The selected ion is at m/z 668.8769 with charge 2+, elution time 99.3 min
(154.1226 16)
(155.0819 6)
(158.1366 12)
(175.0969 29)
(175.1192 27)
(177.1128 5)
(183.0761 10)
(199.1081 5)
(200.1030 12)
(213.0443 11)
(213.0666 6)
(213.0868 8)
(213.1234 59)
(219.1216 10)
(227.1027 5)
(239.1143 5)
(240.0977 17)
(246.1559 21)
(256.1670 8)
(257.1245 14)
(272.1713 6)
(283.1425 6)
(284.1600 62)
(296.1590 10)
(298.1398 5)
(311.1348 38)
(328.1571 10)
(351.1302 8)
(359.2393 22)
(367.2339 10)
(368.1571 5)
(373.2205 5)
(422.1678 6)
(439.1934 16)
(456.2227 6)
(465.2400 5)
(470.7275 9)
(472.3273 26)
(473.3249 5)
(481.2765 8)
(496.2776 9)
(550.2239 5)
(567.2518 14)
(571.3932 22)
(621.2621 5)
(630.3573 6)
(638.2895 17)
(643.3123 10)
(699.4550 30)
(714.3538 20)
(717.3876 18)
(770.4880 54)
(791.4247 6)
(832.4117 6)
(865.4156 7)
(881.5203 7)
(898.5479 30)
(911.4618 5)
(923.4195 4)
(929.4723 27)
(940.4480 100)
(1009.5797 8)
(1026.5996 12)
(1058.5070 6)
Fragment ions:
mz,ion
175.12,y1 +R
246.16,y2 +A
359.24,y3 +L
472.33,y4 +L
571.39,y5 +V
699.46,y6 +Q
770.49,y7 +A
898.55,y8 +Q
1026.60,y9 +Q
183.08,b2 +(pyro)-QA
311.13,b3 +Q
439.19,b4 +Q
567.25,b5 +Q
638.29,b6 +A
865.42,b8 +QV
881.52,y8-NH3
1009.58,y9-NH3
422.17,b4-NH3
550.22,b5-NH3
621.26,b6-NH3
155.08,a2
283.14,a3
456.22,internal AQQQ
Proposed sequence: (pyro)-QAQQQAQVLLAR, probable
Modifications: cyclisation to pyroglutamate on the N-terminus; Elemental formula: C57H97N19O18; Mass error: +10.0 ppm; Bonds covered: 10 of 11; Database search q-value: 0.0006; Species: Chlamydomonas reinhardtii; Measured neutral mass: 1335.739 Da

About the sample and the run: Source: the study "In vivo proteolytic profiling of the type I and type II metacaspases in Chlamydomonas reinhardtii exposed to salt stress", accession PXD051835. The sample is from Chlamydomonas reinhardtii. Cell lysis, protein N-termini and lysines butyrylated with light (wild type) or heavy 13C4 (mutant) NHS-butyrate, 1:1 mixing, ArgC-like trypsin digestion, SCX N-terminal peptide enrichment, methionine oxidation; nanoLC C18, Q Exactive HF DDA top-8. Recorded for this sample: material: cells; extract: N-terminal peptides enriched by strong cation exchange; mix: wild type (light label) and metacaspase mutant (heavy label). Enzymatic digestion was performed using trypsin. Mass spectrometer Q Exactive HF, fragmentation HCD.